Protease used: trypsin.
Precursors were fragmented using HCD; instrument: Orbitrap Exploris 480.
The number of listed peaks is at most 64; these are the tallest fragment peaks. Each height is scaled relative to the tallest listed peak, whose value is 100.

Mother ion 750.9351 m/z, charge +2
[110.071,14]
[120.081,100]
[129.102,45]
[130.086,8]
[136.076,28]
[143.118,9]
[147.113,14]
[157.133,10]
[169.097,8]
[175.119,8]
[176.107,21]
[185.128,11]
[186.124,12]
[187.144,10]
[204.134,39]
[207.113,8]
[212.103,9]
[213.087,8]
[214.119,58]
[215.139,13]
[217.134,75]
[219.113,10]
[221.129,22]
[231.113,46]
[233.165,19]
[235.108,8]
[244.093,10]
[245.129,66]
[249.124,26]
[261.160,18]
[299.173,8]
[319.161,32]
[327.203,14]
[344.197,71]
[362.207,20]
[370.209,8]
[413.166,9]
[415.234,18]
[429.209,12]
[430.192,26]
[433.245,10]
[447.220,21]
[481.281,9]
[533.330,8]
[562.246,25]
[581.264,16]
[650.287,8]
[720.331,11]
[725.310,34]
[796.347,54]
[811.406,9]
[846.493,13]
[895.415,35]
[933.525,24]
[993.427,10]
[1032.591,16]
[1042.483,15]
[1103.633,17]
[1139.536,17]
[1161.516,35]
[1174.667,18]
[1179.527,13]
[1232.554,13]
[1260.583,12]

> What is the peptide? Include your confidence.
VNIAAVSEALTLATK [0.99]

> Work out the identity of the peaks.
[(147.113, "y1"), (533.330, "y5"), (846.493, "y8"), (933.525, "y9"), (1032.591, "y10"), (1103.633, "y11"), (1174.667, "y12"), (214.119, "b2"), (327.203, "b3"), (129.102, "y1-18"), (130.086, "y1-17"), (415.234, "y8-17^2+"), (186.124, "a2")]

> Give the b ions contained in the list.
b2 and b3.

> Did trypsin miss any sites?
Zero.

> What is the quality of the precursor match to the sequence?
Using the theoretical m/z of 750.9352, one obtains an error of -0.2 ppm.